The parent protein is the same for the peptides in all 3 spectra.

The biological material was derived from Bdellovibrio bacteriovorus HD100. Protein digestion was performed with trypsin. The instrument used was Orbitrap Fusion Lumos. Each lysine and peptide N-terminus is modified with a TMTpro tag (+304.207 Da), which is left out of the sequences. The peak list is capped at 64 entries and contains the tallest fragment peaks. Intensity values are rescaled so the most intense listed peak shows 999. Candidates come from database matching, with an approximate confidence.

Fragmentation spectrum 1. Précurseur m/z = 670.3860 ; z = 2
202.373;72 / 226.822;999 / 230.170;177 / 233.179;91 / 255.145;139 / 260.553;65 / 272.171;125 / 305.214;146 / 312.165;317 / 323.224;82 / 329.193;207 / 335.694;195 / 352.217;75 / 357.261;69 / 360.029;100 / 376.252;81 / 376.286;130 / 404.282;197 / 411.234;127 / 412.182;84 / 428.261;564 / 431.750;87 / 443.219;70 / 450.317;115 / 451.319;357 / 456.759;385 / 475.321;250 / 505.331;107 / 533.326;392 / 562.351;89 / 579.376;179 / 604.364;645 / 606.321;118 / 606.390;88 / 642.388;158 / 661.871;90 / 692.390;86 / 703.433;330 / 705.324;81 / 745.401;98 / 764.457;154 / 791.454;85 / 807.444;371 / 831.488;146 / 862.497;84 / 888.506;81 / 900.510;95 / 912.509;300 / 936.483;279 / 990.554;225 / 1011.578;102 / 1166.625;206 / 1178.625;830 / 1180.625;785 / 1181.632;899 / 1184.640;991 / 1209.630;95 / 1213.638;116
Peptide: VEHIEVGPR, 0.99
Peak annotations: {"y2-NH3": 255.145, "y2": 272.171, "whole tag": 305.214, "y3-NH3": 312.165, "y3": 329.193, "y6^2": 335.694, "a1": 376.286, "b1": 404.282, "y4-NH3": 411.234, "y4": 428.261, "b5^2": 456.759, "a2": 505.331, "b2": 533.326, "a3": 642.388, "prec-NH3^2": 661.871, "y7": 807.444, "b5": 912.509, "y8": 936.483, "b6": 1011.578}

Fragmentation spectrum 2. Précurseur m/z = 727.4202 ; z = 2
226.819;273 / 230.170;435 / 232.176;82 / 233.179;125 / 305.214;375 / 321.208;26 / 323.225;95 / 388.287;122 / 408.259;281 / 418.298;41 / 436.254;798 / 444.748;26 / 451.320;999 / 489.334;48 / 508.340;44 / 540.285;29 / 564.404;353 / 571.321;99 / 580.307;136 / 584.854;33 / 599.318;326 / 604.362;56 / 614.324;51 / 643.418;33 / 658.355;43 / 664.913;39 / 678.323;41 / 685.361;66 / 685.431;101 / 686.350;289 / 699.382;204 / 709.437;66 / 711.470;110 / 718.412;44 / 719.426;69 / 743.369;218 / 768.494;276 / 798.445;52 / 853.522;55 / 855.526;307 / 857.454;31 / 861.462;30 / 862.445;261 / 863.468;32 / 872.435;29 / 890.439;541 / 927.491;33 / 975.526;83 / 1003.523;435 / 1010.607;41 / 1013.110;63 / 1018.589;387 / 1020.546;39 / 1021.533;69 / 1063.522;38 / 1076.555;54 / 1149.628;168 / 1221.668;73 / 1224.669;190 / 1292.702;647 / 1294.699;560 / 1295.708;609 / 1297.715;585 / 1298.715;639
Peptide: MYSGFLK, 0.99
Peak annotations: {"whole tag": 305.214, "a1": 408.259, "b1": 436.254, "y1": 451.320, "y2": 564.404, "a2": 571.321, "b2": 599.318, "a3": 658.355, "b3": 686.350, "y3": 711.470, "prec-H2O^2": 718.412, "b4": 743.369, "y4": 768.494, "y5": 855.526, "b5-H2O": 872.435, "b5": 890.439, "a6": 975.526, "b6": 1003.523, "y6": 1018.589}
Likely also present: ALTEANGDIELAIENM[+15.9949]R (3+, m/z 727.38): b2 489.334, y5 678.323, b4 719.426, y7 862.445, b8 1076.555

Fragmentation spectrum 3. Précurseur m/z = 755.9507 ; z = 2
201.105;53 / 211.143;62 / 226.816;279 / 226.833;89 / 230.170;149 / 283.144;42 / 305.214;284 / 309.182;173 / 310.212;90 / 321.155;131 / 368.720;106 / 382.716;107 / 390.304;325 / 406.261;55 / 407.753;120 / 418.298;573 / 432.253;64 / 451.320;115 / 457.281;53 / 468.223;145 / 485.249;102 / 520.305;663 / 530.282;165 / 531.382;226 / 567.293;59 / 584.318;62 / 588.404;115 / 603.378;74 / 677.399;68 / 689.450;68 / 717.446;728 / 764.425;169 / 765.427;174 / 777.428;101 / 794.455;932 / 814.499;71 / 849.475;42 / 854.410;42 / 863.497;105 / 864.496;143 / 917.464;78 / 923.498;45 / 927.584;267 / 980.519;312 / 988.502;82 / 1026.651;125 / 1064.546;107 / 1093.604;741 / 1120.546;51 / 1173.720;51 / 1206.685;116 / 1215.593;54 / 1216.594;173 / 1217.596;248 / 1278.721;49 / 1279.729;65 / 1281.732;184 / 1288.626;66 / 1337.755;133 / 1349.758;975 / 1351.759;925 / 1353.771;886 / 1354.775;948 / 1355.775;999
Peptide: ILGEPIVFYR, 0.99
Peak annotations: {"whole tag": 305.214, "internal PIV": 310.212, "y2-NH3": 321.155, "a1": 390.304, "b1": 418.298, "internal PIVF": 457.281, "y3-NH3": 468.223, "y3": 485.249, "b2": 531.382, "y4-NH3": 567.293, "y4": 584.318, "b3": 588.404, "a4": 689.450, "b4": 717.446, "y6-NH3": 777.428, "y6": 794.455, "b5": 814.499, "y7": 923.498, "b6": 927.584, "y8": 980.519, "b7": 1026.651, "y9": 1093.604, "b8": 1173.720}
Likely also present: TNPFVLAPMAGITDHAFR (3+, m/z 754.74): b2 520.305, y4 530.282, b4 764.425, b5 863.497, y11 1215.593

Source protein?
Oxidase-related protein (cbaB, Q6MI75).

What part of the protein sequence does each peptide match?
MYSGFLK (1-7), ILGEPIVFYR (29-38), VEHIEVGPR (231-239).

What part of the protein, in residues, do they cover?
8% coverage, from 26 of 346 residues.